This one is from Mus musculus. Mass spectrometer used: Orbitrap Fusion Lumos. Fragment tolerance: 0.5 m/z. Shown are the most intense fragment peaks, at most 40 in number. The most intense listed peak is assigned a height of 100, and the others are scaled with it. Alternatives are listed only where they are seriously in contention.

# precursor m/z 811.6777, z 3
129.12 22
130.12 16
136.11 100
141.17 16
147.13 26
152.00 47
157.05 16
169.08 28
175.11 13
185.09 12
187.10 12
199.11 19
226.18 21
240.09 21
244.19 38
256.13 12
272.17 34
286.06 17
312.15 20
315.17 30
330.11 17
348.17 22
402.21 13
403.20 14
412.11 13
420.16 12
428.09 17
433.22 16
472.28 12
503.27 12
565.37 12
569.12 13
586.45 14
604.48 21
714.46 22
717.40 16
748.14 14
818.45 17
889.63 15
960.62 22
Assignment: SSEESESDSGET(ph)PAAATLTTSPAK
Confidence: likely, 70%
Close rivals: SSEESES(ph)DSGETPAAATLTTSPAK [long shot, 10%]; SSEESESDS(ph)GETPAAATLTTSPAK [long shot, 10%]; SSEES(ph)ESDSGETPAAATLTTSPAK [long shot, 5%]
Protein: Treacle protein (Tcof1, O08784) | Location: 413-436 | Measured neutral mass: 2432.011 Da
Annotated peaks for the leading candidate: 129.12 y1-H2O, 147.13 y1, 157.05 b2-H2O, 175.11 b2, 286.06 b3-H2O, 315.17 y3, 402.21 y4, 433.22 b4, 503.27 y5, 604.48 y6 or b12-H3PO4 2+, 717.40 y7, 818.45 y8, 889.63 y9, 960.62 y10